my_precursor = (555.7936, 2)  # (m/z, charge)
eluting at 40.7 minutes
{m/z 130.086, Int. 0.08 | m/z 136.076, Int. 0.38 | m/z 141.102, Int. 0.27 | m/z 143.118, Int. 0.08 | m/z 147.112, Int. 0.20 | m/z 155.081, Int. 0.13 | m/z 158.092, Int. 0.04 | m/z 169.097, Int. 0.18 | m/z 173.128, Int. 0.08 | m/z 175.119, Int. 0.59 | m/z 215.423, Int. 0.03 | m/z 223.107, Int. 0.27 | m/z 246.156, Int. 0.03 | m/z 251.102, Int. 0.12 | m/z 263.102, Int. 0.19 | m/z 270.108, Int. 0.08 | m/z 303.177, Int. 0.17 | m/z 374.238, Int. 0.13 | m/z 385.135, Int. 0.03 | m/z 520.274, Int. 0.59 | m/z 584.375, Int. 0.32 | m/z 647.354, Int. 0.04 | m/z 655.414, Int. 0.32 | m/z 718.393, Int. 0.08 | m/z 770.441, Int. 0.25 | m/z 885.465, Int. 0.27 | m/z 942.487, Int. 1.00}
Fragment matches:
mz,ion
147.112,y1
374.238,y4
584.375,y6
655.414,y7
770.441,y8
885.465,y9
942.487,y10
520.274,y11 2+
169.097,b2
130.086,y1-NH3
141.102,a2
155.081,int(PG)
270.108,int(PGN[+0.9840])
385.135,int(PGN[+0.9840]D)
Rank 1: APGN[+0.9840]DAPIGGLK
Match probability: 0.99
PTMs: deamidation on N4
Elemental formula: C48H79N13O17
Theoretical neutral mass: 1109.5717 Da
Error: +0.9 ppm
Explained intensity: 65%

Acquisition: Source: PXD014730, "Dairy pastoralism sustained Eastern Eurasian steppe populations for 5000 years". Dental calculus demineralized, proteins extracted with a modified SP3 protocol, digested and analysed by LC-MS/MS on a Thermo Q Exactive. Recorded for this sample: organism: Homo sapiens (ancient); material: dental calculus; extract: demineralized, SP3 protein extraction. enzyme=trypsin. Spectra from Q Exactive.